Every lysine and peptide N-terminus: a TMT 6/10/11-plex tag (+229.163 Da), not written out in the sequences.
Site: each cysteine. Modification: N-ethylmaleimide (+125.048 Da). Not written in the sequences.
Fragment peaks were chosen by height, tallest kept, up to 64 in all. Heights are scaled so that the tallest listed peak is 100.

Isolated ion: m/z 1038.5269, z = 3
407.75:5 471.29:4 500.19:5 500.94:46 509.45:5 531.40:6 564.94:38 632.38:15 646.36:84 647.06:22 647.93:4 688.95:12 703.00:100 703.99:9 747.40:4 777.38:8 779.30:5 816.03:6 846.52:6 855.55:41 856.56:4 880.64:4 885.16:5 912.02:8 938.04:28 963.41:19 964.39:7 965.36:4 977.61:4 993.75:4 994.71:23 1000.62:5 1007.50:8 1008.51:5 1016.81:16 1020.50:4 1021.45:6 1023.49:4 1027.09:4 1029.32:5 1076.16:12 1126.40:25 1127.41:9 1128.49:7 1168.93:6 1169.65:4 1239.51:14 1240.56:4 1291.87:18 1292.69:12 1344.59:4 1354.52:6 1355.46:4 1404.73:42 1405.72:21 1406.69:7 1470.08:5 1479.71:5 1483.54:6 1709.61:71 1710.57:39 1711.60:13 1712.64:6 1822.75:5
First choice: KVQADQYIPEEDIYGEMDNIER, very strong, 99%
Mods: only the fixed ones | Chemical formula: C130[13C]8H215N31[15N]2O46S | Monoisotopic mass: 3112.5429 Da | Mass error: +5.1 ppm | Matched intensity: 73% | Bonds covered: 13 of 21 | Protein match: MICAL-like protein 1 (Micall1, Q8BGT6) | Residues: 679-700 | Species: Mus musculus | Measured neutral mass: 3112.559 Da | Order taken from the database: K1-Q3, A4-D5, P9-E10, G15-E16, D18-E21
Marked peaks:
703.00	b8^2+
646.36	y5
1709.61	y14
500.94	b5^2+
1404.73	b8
855.55	y14^2+
1710.57	y14 13C
564.94	b6^2+
938.04	b12^2+
1126.40	y9
994.71	b13^2+
963.41	y8
1291.87	b18^2+ or b7
1239.51	y10
1076.16	b14^2+
1127.41	y9 13C
912.02	y15^2+
777.38	y6
964.39	y8 13C
816.03	b10^2+
1483.54	y12
1354.52	y11
1000.62	b5
1470.08	b21^2+
1822.75	y15
407.75	b3^2+
880.64	b11^2+
1355.46	y11 13C
1240.56	y10 13C

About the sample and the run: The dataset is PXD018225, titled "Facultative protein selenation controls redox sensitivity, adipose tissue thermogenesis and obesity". Sample source (organism): Mus musculus. Proteolysis: trypsin. Instrument: LTQ Orbitrap Velos; fragmentation: CID. Fragment masses are of low resolution, good to about 0.5 m/z.